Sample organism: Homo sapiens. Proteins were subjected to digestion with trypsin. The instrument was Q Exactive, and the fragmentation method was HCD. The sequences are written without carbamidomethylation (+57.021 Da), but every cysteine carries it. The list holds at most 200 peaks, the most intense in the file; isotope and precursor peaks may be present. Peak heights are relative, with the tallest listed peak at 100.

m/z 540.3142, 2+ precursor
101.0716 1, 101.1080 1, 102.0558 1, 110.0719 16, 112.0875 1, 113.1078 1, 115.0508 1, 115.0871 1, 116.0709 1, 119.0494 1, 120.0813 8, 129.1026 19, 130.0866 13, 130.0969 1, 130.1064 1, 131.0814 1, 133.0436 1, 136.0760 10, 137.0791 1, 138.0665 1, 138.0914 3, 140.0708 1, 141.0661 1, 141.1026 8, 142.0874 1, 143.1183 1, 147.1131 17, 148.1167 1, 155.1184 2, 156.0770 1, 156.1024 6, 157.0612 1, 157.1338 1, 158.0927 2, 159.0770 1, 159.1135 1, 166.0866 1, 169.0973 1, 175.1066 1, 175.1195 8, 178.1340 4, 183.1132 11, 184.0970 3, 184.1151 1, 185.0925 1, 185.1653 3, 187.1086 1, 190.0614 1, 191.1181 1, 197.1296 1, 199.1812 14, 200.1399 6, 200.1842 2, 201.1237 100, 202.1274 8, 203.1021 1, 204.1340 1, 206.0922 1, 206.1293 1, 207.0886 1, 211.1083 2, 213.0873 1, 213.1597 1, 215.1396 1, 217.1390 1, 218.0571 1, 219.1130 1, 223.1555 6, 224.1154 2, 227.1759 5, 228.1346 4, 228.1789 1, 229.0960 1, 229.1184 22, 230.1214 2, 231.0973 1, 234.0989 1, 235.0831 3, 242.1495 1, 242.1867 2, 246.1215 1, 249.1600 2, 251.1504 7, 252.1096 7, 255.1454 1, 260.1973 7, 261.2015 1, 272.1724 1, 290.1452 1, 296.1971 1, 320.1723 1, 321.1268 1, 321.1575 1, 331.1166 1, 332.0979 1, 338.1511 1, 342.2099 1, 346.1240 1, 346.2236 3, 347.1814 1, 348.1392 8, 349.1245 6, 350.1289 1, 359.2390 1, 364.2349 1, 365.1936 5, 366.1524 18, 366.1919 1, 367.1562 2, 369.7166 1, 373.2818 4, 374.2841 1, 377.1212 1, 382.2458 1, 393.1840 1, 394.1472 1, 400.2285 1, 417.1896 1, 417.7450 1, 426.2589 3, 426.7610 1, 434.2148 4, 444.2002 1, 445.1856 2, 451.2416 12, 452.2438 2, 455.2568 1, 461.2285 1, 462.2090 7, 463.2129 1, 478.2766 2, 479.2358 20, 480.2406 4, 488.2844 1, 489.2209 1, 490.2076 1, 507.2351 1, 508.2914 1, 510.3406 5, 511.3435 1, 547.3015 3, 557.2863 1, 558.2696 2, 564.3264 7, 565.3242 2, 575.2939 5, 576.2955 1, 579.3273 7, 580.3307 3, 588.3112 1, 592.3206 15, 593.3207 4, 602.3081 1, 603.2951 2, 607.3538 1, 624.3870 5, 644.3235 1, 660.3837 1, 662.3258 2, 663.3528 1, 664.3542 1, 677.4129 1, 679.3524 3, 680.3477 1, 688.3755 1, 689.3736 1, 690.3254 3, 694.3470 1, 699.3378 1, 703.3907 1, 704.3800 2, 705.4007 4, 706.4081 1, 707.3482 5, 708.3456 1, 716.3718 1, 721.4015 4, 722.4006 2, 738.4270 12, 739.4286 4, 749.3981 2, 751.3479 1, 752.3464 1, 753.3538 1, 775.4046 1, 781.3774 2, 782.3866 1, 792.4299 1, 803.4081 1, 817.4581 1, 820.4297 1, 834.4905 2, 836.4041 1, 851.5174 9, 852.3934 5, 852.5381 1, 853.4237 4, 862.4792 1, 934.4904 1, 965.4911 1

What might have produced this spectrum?
DLLNNHILK
Estimated probability: 0.99

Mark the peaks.
y1+ 147.1131, y2+ 260.1973, y3+ 373.2818, y4+ 510.3406, y5+ 624.3870, y6+ 738.4270, y6++ 369.7166, y7+ 851.5174, y7++ 426.2589, b2+ 229.1184, b6+ 707.3482, b7+ 820.4297, y1-H2O+ 129.1026, y1-NH3+ 130.0866, y2-H2O+ 242.1867, y5-NH3+ 607.3538, y6-NH3+ 721.4015, y7-NH3+ 834.4905, y7-NH3++ 417.7450, b2-H2O+ 211.1083, b6-NH3+ 690.3254, b7-NH3+ 803.4081, a2+ 201.1237, a6+ 679.3524, int LL-CO 199.1812, int LN-CO 200.1399, int HI-CO 223.1555, int NH-CO 224.1154, int LL 227.1759, int LN 228.1346, int HI 251.1504, int NH 252.1096, int HIL 364.2349, int NHI 365.1936, int NNH 366.1524, int NHIL 478.2766, int LNNH 479.2358, imm K 101.1080, imm H 110.0719, y1-H2O+ isotope 130.1064, y1+ isotope 148.1167, int LL-CO isotope 200.1842, a2+ isotope 202.1274, int LL isotope 228.1789, b2+ isotope 230.1214, y2+ isotope 261.2015, int NNH isotope 367.1562, y3+ isotope 374.2841, y7++ isotope 426.7610, int LNNH isotope 480.2406, y4+ isotope 511.3435, b6+ isotope 708.3456, y6-NH3+ isotope 722.4006, y6+ isotope 739.4286